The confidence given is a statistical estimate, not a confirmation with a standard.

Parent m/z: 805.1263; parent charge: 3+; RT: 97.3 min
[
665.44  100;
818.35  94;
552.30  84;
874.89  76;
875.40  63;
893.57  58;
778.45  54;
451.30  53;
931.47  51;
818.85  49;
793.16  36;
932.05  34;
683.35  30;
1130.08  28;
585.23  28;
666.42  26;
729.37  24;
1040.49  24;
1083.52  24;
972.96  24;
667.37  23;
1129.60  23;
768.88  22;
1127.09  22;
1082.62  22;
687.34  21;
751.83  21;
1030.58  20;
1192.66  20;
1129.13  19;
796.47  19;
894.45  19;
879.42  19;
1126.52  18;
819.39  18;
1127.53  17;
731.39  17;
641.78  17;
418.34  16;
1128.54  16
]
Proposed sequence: (tmtpro)-LQHLEN(deam)ELTHDIITK(tmtpro) (good)
PTMs: a TMTpro tag on the N-terminus, deamidation on N6 and a TMTpro tag on K15; Monoisotopic mass: 2412.3510 Da; Precursor mass error: +2.5 ppm; Share of listed intensity explained: 62%; Cleavages seen: 12 of 14; Observed mass: 2412.357 Da; Residues whose order the peaks leave open: Q2-H3, E5-N6
Fragment matches:
- b1+, 418.34
- y1+, 451.30
- y2+, 552.30
- b7++, 585.23
- b8++, 641.78
- y3+, 665.44
- y3+ iso1, 666.42
- b3+, 683.35
- y9++, 687.34
- b10-H2O++, 751.83
- y4+, 778.45
- b4+, 796.47
- b11++, 818.35
- b12++, 874.89
- y5+, 893.57
- y5+ iso1, 894.45
- b13++, 931.47
- b14-H2O++, 972.96
- y6+, 1030.58
- b6+, 1040.49

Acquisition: Source species: Macaca mulatta. Seminal fluid proteins digested on S-Trap micro with trypsin, labelled with TMTpro 18-plex in two plexes with pooled references; 2D reversed-phase fractionation (20 fractions), 140-min LC, Orbitrap Fusion SPS-MS3. Sample details: run type: fraction series; material: seminal fluid; mixed conditions: pre-THC, moderate THC, heavy THC and post-discontinuation samples plus pooled reference. Peptides were generated by digestion with trypsin. MS/MS acquired on Orbitrap Fusion. Expect fragment mass errors of up to 0.5 m/z.